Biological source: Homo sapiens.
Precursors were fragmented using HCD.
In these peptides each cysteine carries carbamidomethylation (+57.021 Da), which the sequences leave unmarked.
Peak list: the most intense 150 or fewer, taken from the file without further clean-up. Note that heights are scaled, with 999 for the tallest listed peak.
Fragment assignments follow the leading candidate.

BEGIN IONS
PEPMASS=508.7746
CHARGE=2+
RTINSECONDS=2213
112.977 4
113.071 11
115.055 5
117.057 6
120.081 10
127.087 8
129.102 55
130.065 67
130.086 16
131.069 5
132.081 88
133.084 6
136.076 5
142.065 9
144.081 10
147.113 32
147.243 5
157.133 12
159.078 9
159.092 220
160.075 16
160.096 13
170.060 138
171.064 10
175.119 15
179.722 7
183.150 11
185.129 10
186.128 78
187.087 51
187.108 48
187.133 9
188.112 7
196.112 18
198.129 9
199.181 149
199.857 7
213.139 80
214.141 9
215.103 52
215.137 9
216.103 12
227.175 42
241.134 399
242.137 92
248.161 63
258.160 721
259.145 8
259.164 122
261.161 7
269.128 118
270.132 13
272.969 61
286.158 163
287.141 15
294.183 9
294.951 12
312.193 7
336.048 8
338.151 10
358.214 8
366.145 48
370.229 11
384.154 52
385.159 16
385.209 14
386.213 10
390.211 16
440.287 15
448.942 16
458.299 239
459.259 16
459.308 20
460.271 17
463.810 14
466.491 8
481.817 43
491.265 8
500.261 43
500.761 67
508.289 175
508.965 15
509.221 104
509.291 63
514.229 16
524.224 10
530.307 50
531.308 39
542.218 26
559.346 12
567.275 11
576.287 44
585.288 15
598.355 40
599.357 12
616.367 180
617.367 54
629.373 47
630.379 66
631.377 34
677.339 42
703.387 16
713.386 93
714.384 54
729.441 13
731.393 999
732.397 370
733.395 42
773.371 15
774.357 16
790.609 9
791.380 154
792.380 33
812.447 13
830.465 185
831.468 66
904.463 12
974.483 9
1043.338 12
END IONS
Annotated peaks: 147.113 y1; 248.161 y2; 458.299 y4; 559.346 y5; 616.367 y6; 731.393 y7; 830.465 y8; 286.158 b2; 129.102 y1-H2O; 130.086 y1-NH3; 440.287 y4-H2O; 598.355 y6-H2O; 713.386 y7-H2O; 812.447 y8-H2O; 258.160 a2; 500.261 precursor-NH3^2; 159.078 int. GT; 187.108 int. VD-CO; 215.103 int. VD; 294.183 int. TPL-H2O; 312.193 int. TPL; 159.092 immonium W; 160.096 immonium W 13C; 188.112 int. VD-CO 13C; 259.164 a2 13C; 599.357 y6-H2O 13C; 617.367 y6 13C; 714.384 y7-H2O 13C; 732.397 y7 13C; 733.395 y7 13C2; 831.468 y8 13C
Candidate peptides: {"WVDGTPLTK": "99%"}
Elemental formula: C47H73N11O14; Error: +0.8 ppm; Bond coverage: 7 of 8; Neutral mass: 1015.535 Da; Stretches of unproven order: P6-L7